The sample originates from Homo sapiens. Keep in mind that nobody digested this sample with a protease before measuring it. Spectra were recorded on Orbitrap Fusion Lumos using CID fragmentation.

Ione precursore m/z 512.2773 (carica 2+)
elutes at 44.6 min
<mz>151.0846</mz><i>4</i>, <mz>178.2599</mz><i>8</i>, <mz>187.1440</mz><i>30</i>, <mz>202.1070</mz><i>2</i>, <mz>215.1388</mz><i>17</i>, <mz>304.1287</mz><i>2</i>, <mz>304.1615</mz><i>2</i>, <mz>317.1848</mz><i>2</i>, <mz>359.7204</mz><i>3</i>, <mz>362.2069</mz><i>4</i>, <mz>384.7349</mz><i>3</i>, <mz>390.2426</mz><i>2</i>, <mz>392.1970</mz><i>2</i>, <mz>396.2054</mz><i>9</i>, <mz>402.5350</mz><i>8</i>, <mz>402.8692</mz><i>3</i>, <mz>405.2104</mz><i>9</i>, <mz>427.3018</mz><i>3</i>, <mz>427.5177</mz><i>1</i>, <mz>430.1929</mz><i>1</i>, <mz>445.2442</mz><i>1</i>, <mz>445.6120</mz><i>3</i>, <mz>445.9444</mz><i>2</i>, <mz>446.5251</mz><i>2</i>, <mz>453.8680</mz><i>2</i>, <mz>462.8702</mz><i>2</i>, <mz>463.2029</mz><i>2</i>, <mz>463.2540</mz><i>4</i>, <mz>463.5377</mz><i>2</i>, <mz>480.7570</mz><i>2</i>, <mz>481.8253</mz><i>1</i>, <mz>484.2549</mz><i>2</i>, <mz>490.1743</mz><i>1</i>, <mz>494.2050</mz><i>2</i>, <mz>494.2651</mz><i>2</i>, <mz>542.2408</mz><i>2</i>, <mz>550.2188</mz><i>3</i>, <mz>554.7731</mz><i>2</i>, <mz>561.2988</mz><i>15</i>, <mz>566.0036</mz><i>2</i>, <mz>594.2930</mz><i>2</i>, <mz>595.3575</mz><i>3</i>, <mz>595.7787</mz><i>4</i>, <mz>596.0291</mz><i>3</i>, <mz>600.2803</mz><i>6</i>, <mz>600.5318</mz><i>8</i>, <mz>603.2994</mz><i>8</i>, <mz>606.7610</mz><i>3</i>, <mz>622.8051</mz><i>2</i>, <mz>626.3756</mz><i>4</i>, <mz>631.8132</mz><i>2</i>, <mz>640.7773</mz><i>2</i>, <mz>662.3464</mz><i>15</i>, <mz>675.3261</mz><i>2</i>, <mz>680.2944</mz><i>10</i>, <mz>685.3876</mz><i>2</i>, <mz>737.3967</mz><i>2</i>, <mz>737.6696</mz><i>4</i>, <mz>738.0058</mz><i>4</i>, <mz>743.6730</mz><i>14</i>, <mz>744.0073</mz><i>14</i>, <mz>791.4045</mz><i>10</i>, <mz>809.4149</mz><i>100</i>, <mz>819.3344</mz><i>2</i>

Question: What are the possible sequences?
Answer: TIFTGSIER
Estimated confidence: 99%
Other possibilities: none in contention

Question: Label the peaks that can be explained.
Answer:
187.1440	a2
215.1388	b2
304.1615	y2
362.2069	b3
396.2054	y7-H2O^2
405.2104	y7^2
445.2442	b4-H2O
463.2540	b4
561.2988	y5
662.3464	y6
791.4045	y7-H2O
809.4149	y7

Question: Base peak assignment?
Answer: m/z 809.4149 is assigned as y7, that is, the last 7 residues (FTGSIER), charge 1+.

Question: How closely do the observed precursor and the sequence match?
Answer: Theoretical m/z 512.2771; mass error +0.4 ppm.

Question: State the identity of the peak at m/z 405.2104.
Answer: Peak at m/z 405.2104, assigned y7^2: the last 7 residues (FTGSIER), charge 2+.